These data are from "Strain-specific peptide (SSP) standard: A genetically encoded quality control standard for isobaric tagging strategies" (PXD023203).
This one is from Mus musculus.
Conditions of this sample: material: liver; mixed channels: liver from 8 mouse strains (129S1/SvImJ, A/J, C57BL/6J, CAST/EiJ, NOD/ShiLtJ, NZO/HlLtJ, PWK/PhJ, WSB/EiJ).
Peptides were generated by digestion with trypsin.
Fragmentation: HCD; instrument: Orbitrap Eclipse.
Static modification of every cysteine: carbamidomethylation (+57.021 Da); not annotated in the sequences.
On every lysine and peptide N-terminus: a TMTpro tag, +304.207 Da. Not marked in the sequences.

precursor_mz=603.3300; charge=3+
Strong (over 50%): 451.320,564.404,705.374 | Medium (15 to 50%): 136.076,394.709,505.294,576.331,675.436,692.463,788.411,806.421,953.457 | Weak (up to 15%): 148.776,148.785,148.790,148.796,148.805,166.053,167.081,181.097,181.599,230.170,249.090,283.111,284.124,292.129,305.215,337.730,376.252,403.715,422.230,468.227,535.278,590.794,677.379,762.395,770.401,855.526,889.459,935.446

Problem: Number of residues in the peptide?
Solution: A total of 10 residues.

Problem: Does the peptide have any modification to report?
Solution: Yes, the peptide is modified: oxidation on M6.

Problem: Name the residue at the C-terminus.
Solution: Residue: lysine (K).

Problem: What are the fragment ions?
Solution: 451.320 is y1; 564.404 is y2; 705.374 is b4; 136.076 is imm. Y; 788.411 is b5-H2O; 576.331 is b3; 505.294 is b2; 806.421 is b5; 953.457 is b6; 675.436 is y3-NH3; 692.463 is y3; 855.526 is y4; 376.252 is b1; 889.459 is b6-CH4SO; 305.215 is cleaved tag; 292.129 is int. YQ; 677.379 is a4; 935.446 is b6-H2O; 249.090 is int. TM(ox)

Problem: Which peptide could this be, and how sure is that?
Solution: AEAETM(ox)YQIK (0.99)

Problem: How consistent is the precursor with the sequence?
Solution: Taking 603.3300 as the calculated m/z, the error equals -0.1 ppm.

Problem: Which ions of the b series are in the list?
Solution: b1, b2, b3, b4, b5 and b6.